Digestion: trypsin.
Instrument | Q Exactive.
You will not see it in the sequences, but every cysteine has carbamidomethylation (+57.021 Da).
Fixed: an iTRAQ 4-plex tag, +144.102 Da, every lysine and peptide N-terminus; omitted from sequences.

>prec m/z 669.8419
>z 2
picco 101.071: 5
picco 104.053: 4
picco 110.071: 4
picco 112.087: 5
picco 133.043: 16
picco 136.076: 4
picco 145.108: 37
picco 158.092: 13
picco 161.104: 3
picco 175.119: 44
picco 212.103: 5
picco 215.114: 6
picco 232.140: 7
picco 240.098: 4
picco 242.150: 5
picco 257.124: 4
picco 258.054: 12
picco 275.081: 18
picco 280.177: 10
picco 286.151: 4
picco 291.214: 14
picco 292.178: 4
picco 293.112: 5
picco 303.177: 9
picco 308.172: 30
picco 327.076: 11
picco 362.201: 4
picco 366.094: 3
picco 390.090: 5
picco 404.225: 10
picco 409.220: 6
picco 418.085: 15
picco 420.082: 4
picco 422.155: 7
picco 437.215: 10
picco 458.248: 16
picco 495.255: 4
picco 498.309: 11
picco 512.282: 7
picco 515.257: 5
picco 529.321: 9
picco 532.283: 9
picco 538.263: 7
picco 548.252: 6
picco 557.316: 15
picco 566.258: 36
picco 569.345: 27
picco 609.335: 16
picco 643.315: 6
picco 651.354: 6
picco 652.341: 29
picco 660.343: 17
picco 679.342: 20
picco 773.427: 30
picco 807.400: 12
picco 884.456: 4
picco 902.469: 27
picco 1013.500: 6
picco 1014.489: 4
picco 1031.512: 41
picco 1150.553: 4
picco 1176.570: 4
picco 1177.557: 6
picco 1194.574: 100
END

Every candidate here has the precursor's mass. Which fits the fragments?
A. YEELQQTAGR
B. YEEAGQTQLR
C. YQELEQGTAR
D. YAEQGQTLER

Option: A; peptide: YEELQQTAGR. A count of matched b and y ions gives 14 for A, 7 for B, 6 for C and 3 for D.

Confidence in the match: very high, 99%
Peaks accounted for: 175.12 = y1, 1031.51 = y9, 145.11 = tag ion, 566.26 = b3, 308.17 = b1, 773.43 = y7, 902.47 = y8, 679.34 = b4, 660.34 = y6, 158.09 = y1-17, 807.40 = b5, 404.23 = y4, 280.18 = a1, 437.22 = b2, 532.28 = y5, 303.18 = y3, 538.26 = a3, 232.14 = y2, 548.25 = b3-18, 1013.50 = y9-18, 643.32 = y6-17, 215.11 = y2-17, 409.22 = a2, 242.15 = internal LQ, 101.07 = Imm-Q, 112.09 = Imm-R-17, 515.26 = y5-17, 286.15 = y3-17, 1014.49 = y9-17, 257.12 = internal QQ, 884.46 = y8-18, 136.08 = Imm-Y